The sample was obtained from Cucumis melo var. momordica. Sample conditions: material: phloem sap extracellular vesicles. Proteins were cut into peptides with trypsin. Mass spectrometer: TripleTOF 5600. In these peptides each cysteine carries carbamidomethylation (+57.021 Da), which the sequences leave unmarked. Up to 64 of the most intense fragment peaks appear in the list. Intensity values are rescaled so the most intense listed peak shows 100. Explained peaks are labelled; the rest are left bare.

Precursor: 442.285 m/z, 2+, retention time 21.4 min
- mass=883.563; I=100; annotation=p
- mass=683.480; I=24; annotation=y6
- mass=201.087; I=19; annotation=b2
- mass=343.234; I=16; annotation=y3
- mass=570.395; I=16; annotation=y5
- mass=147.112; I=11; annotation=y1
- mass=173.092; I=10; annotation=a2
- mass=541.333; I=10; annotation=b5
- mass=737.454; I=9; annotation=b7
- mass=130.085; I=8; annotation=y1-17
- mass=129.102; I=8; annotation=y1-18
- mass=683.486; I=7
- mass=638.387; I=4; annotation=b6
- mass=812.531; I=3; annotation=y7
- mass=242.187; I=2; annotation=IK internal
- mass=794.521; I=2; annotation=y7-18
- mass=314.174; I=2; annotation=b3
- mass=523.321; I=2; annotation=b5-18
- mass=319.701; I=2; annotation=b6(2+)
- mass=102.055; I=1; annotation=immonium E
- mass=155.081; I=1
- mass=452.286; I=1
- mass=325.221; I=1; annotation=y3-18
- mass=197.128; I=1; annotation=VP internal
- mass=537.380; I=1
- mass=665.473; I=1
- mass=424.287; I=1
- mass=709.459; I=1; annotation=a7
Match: AEIKVPVK
Match confidence: very high, 99%
Alternatives: -
Calculated monoisotopic mass: 882.5539 Da
Matched intensity: 95%
Backbone bonds with an ion: 6 of 7
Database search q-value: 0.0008
Source protein: soluble epoxide hydrolase (E5676_scaffold655G001190, A0A5A7TNE2)
Taxon: Cucumis melo
Measured neutral mass: 882.555 Da
Residues whose order the peaks leave open: K4-V5